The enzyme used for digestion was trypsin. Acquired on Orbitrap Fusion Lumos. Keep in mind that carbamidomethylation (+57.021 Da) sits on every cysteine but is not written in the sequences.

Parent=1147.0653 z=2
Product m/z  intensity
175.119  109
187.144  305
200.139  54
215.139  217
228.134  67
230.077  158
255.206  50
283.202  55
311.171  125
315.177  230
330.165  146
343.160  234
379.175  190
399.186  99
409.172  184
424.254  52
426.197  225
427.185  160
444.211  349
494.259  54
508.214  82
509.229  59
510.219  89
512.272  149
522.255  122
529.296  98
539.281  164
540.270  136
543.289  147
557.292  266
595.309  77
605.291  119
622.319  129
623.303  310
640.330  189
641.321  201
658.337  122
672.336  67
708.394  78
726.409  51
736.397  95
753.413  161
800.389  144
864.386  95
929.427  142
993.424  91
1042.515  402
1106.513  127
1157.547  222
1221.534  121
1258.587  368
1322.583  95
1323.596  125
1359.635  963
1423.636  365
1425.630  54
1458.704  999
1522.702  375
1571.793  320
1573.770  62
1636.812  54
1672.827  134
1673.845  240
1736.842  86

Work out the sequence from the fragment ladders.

At charge 2+, a precursor m/z of 1147.0653 gives a neutral mass of 2292.116 Da.

Reading the y ions from the C-terminus, with water plus a proton (19.018) as the start:
y1 175.119: +156.101 = R
y3 379.175: +204.056 = a gap (could be G + M(+15.99), in either order)
y4 508.214: +129.039 = E
y ion 864.386: +356.172 = a gap of unknown composition
y ion 993.424: +129.038 = E
y ion 1106.513: +113.089 = L/I
y ion 1221.534: +115.021 = D
y ion 1322.583: +101.049 = T
y ion 1423.636: +101.053 = T
y ion 1522.702: +99.066 = V
y ion 1736.842: +214.140 = a gap (could be L/I + T, in either order)
End of the y ladder to MH+: 556.28 = a gap of unknown composition

b series (read from the N-terminus; start 1.007, a proton):
b2 215.139: +214.132 = a gap (could be L/I + T, in either order)
b3 330.165: +115.026 = D
b4 444.211: +114.046 = N
b5 557.292: +113.081 = L/I
b6 658.337: +101.045 = T

Joining the ladders at b 658.337 and y 1522.702: 113.09 = L/I

These singly charged ions give only part of the sequence: [gap 214.132]DNLTLVTTDLE[gap 356.172]E[gap 204.056]R. Mass does not tell L from I, so L stands for either.

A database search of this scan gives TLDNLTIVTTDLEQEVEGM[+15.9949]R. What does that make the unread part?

- TL: calculated 214.132, observed 214.132
- QEV: calculated 356.170, observed 356.172
- GM[+15.9949]: calculated 204.057, observed 204.056
Whole peptide: calculated 2292.116 Da, measured 2292.116.

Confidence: high
Fragment matches: y1 = 175.119; a2 = 187.144; b2 = 215.139; y3-CH4SO = 315.177; b3 = 330.165; internal-LDN = 343.160; y3 = 379.175; b4-H2O = 426.197; b4-NH3 = 427.185; b4 = 444.211; y4 = 508.214; a5 = 529.296; b5-H2O = 539.281; b5-NH3 = 540.270; y5-CH4SO = 543.289; b5 = 557.292; b6-H2O = 640.330; b6 = 658.337; b7-H2O = 753.413; y7-CH4SO = 800.389; y7 = 864.386; y8-CH4SO = 929.427; y8 = 993.424; y9-CH4SO = 1042.515; y9 = 1106.513; y10-CH4SO = 1157.547; y10 = 1221.534; y11-CH4SO = 1258.587; y11 = 1322.583; y11 iso1 = 1323.596; y12-CH4SO = 1359.635; y12 = 1423.636; y13-CH4SO = 1458.704; y13 = 1522.702; y14-CH4SO = 1571.793; y15-CH4SO = 1672.827; y15 = 1736.842